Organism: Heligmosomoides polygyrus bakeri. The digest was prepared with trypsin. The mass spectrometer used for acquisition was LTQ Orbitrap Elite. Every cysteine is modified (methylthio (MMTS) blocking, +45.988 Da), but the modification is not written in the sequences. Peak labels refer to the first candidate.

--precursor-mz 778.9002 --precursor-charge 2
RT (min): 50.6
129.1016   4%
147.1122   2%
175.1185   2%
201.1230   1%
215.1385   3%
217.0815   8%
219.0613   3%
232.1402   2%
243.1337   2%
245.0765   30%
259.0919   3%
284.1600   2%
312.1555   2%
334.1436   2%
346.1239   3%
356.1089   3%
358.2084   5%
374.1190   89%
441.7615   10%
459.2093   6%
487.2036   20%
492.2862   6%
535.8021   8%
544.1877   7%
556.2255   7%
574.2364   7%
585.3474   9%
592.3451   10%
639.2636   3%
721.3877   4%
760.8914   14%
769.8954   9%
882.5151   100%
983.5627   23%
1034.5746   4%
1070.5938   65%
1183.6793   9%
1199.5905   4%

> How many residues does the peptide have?
It contains 14 residues.

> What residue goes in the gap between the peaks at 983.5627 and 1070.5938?
Difference 87.0311, in line with serine (S) (residue mass 87.0320).

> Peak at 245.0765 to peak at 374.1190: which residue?
With a residue mass of 129.0426, glutamate (E) matches the gap of 129.0425.

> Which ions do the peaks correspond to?
147.1122 y1
358.2084 y3
585.3474 y5
882.5151 y8
441.7615 y8^2
983.5627 y9
492.2862 y9^2
1070.5938 y10
535.8021 y10^2
1183.6793 y11
592.3451 y11^2
721.3877 y13^2
245.0765 b2
374.1190 b3
487.2036 b4
574.2364 b5
1199.5905 b11
129.1016 y1-H2O
356.1089 b3-H2O
556.2255 b5-H2O
217.0815 a2
346.1239 a3
459.2093 a4
769.8954 precursor-H2O^2
201.1230 int. IS
215.1385 int. EI-CO
243.1337 int. EI
259.0919 int. EE

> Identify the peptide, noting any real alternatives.
DEEISTPTVARPNK
Estimated probability: 99%

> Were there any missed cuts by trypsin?
Count: 0.